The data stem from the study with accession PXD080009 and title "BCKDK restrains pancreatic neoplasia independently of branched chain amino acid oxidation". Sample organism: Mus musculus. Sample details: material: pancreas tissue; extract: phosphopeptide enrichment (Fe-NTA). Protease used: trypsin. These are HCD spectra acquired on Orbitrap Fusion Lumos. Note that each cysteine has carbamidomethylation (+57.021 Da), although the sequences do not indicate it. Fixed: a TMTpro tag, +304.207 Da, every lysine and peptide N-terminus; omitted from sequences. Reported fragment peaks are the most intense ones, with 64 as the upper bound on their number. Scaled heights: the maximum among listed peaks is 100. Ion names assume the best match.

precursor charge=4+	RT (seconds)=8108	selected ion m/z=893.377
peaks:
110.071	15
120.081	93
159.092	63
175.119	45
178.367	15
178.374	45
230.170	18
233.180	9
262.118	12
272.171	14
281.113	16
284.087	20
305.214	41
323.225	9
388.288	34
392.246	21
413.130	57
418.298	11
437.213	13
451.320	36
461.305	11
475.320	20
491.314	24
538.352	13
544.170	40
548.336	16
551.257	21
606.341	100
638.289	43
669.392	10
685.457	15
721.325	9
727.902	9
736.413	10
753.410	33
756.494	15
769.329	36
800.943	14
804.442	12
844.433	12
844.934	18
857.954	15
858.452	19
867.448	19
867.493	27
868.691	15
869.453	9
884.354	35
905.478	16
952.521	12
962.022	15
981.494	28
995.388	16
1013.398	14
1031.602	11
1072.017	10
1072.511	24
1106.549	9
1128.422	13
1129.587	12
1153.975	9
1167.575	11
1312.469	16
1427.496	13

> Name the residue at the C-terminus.
Arginine, i.e. R.

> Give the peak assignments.
120.081 Imm-F, 159.092 Imm-W, 175.119 y1, 262.118 int. FN, 305.214 intact tag, 392.246 b1, 437.213 y3, 491.314 b2, 548.336 int. KD, 551.257 y4, 606.341 b3, 638.289 y5, 753.410 b4, 769.329 y6, 857.954 b9^2+, 858.452 b9^2+ 13C, 867.448 b5, 884.354 y7, 981.494 b6, 995.388 y8-H2O, 1013.398 y8, 1072.017 b12-H2O^2+, 1072.511 b12-NH3^2+, 1128.422 y9, 1167.575 b7, 1312.469 y11-H3PO4, 1427.496 y12-H3PO4

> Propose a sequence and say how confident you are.
SVDFNNWKDW[Oxidation]EDDS[Phospho]DEDMSNFDR, 98%

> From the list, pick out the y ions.
y1, y3, y4, y5, y6, y7, y8 and y9.

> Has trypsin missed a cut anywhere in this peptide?
1, after K8.

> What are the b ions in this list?
b1, b2, b3, b4, b5, b6, b7 and b9.